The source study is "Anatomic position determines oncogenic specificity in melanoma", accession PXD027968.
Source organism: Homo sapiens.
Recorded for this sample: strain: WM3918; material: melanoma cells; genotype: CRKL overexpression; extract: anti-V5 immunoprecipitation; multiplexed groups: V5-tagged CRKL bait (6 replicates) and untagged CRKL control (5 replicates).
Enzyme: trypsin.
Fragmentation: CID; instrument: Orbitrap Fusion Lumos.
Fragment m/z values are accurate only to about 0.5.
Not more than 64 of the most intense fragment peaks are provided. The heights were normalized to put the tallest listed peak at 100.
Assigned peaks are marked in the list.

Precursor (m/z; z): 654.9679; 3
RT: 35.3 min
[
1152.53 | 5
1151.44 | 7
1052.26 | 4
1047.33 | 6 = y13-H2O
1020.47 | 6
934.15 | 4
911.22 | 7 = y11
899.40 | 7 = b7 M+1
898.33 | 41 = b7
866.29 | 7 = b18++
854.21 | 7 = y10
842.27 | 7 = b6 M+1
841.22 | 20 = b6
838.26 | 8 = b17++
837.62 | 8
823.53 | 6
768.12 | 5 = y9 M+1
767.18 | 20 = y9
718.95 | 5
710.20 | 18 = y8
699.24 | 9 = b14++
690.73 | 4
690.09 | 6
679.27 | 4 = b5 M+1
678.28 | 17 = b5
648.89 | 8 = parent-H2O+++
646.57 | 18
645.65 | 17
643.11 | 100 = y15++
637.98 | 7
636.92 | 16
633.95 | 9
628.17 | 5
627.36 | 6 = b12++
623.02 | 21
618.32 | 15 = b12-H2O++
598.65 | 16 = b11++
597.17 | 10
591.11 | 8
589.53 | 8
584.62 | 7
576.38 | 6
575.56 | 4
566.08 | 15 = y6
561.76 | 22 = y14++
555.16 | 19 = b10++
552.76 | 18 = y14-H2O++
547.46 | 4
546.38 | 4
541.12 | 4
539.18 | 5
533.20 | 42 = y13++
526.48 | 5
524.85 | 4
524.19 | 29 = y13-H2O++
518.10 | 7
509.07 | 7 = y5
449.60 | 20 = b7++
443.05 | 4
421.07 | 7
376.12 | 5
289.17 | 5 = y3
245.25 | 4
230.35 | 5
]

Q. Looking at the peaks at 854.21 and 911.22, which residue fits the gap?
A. Taking the difference yields 57.01, in agreement with glycine (G), residue mass 57.02.

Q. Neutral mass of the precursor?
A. 1961.882 Da, found by subtracting 1.00728 from the m/z and multiplying the difference by 3.

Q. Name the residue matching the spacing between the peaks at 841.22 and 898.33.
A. The step is 57.11; glycine (G) has residue mass 57.02 and matches it.

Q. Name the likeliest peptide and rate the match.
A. {"(tmt)-YGGGNYGPGGSGGSGGYGGR": 0.99}